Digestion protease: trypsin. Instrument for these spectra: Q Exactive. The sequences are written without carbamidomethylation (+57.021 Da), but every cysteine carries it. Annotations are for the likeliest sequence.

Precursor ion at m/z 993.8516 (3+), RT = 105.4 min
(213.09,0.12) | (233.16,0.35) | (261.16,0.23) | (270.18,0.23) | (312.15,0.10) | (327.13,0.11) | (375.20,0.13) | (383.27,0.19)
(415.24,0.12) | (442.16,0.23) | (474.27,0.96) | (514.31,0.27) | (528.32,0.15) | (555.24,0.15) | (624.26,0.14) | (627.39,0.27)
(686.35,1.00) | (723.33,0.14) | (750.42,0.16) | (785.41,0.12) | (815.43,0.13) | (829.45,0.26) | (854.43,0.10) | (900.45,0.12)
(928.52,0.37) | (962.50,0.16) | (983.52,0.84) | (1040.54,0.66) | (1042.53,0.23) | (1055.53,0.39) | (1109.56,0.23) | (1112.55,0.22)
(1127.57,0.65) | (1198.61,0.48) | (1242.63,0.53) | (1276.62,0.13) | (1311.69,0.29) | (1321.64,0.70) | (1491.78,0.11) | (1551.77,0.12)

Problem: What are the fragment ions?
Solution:
  474.27 y4
  686.35 y6
  785.41 y7
  983.52 y9
  1040.54 y10
  1127.57 y11
  1198.61 y12
  1311.69 y13
  270.18 b3
  383.27 b4
  514.31 b5
  627.39 b6
  829.45 b8
  928.52 b9
  1109.56 y11-18
  1551.77 b15-18
  213.09 PD internal
  312.15 DVP internal
  327.13 PND internal
  415.24 VALM internal
  442.16 PNDD internal
  555.24 PNDDL internal

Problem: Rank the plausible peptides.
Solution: VVALMISDVPNDDLSVIASGPTVPDPTTR (confident)

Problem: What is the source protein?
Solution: Glycerate kinase (F7D13_11815, A0ABX6EKR3, Methylocystis rosea), residues 180 to 208.

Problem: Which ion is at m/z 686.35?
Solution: The signal at m/z 686.35 corresponds to y6, namely the last 6 residues (PDPTTR), charge 1+.

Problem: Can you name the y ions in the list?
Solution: y4, y6, y7, y9, y10, y11, y12 and y13.